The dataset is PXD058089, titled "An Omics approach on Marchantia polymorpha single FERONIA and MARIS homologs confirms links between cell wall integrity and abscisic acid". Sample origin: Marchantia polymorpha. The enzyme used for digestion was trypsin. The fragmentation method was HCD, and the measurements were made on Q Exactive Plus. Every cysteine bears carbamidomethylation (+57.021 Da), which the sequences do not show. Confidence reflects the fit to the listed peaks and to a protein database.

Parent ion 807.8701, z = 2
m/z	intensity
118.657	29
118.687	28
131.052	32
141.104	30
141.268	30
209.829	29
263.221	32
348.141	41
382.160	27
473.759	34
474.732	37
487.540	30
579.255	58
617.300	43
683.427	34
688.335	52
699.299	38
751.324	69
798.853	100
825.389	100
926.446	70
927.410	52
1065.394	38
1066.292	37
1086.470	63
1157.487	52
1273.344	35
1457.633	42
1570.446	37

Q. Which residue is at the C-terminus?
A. That is arginine (R).

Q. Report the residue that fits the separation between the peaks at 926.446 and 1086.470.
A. The gap equals 160.024 and corresponds to cysteine (C) with carbamidomethylation, which has a residue mass of 160.031.

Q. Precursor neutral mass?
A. 1613.726 Da, where the mass equals 2 times (m/z − 1.00728).

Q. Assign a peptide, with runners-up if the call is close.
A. LSQEACTHAAQNER, 99%

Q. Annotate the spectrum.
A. y10(2+) = 579.255, y5 = 617.300, y6 = 688.335, y12-17(2+) = 699.299, y13(2+) = 751.324, prec-18(2+) = 798.853, y7 = 825.389, y8 = 926.446, b8 = 927.410, y9 = 1086.470

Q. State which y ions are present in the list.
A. y5, y6, y7, y8, y9, y10 and y13.

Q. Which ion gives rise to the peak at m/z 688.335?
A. The peak at m/z 688.335 is y6: the last 6 residues (AAQNER), charge 1+.

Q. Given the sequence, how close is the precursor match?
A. From the calculated m/z, 807.8681, an error of +2.5 ppm follows.

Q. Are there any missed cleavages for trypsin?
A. None present.